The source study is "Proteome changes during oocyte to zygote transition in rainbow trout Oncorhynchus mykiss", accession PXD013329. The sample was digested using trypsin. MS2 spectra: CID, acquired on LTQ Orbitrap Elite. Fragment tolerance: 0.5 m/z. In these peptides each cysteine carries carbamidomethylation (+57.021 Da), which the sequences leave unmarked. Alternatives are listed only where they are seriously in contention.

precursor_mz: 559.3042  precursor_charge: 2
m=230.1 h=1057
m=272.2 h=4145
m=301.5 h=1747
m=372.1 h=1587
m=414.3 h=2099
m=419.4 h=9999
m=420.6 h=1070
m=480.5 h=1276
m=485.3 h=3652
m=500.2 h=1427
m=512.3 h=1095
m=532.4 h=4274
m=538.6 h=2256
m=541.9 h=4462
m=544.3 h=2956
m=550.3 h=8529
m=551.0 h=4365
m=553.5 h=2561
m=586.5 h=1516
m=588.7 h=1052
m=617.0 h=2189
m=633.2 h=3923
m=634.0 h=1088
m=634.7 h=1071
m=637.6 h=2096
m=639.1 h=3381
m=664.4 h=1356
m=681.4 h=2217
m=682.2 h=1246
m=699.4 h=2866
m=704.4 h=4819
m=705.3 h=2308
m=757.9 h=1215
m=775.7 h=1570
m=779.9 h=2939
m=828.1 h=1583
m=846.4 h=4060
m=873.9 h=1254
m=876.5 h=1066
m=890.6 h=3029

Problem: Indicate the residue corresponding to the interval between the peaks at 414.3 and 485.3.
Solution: The observed gap, 71.0, agrees with the residue mass of alanine (A), 71.0.

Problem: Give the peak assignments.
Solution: y2 (272.2); b4 (414.3); y3 (419.4); b5 (485.3); y4 (532.4); prec-H2O(2+) (550.3); b6 (586.5); y5 (633.2); b7-H2O (681.4); b7-H2O iso1 (682.2); b7 (699.4); y6 (704.4); y6 iso1 (705.3); b8 (846.4); y8 (890.6)

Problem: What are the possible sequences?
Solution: INDAATLFPR (prob. 0.85); else INDAATIFPR (prob. 0.10)
Mass alone cannot separate the I and L versions.

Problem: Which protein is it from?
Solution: Vitellogenin (vtg1, Q92093), residues 651 to 660 (other genes whose proteins hold it: 43).

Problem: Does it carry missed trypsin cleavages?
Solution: Zero missed sites.

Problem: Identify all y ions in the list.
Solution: y2, y3, y4, y5, y6 and y8.

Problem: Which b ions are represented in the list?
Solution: b4, b5, b6, b7 and b8.